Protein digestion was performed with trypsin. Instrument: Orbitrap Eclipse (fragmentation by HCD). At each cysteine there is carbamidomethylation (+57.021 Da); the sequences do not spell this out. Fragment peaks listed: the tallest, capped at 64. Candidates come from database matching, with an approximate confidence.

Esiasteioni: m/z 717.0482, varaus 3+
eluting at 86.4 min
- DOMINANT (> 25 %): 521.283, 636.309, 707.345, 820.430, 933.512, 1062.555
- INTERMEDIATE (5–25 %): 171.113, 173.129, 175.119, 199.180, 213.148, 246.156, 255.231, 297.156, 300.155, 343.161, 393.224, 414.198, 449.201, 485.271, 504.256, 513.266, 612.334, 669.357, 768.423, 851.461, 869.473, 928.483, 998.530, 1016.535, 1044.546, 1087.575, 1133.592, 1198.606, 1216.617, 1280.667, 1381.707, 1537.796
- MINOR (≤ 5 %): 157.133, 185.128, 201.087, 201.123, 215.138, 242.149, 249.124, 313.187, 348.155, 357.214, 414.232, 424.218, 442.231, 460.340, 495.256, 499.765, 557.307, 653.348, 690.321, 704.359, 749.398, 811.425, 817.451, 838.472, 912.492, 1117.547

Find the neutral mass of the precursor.
2148.123 Da, calculated as (m/z − 1.00728) × 3.

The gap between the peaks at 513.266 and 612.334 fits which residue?
The distance between the peaks is 99.068, which fits the residue mass of valine (V), 99.068.

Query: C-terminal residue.
Arginine, R.

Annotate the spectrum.
y1 = 175.119, y2 = 246.156, y3 = 393.224, y4 = 521.283, y5 = 636.309, y6 = 707.345, y7 = 820.430, y8 = 933.512, y9 = 1062.555, y10 = 1133.592, y11 = 1280.667, y12 = 1381.707, y14 = 1537.796, b2 = 171.113, b3 = 300.155, b5 = 414.198, b6 = 513.266, b7 = 612.334, b8 = 669.357, b9 = 768.423, b10 = 869.473, b11 = 1016.535, b12 = 1087.575, b13 = 1216.617, y4-NH3 = 504.256, y6-NH3 = 690.321, y9-H2O = 1044.546, b6-H2O = 495.256, b10-H2O = 851.461, b11-H2O = 998.530, b13-H2O = 1198.606, a6 = 485.271, IA-CO internal = 157.133, VT-CO internal = 173.129, IA internal = 185.128, AE internal = 201.087, VT internal = 201.123, TF internal = 249.124, GGVV internal = 313.187, VEGG internal = 343.161, FAE internal = 348.155, VGVT internal = 357.214, TFAE internal = 449.201

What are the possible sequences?
AVEGGVVGVTFAEIIADQFAR [99%]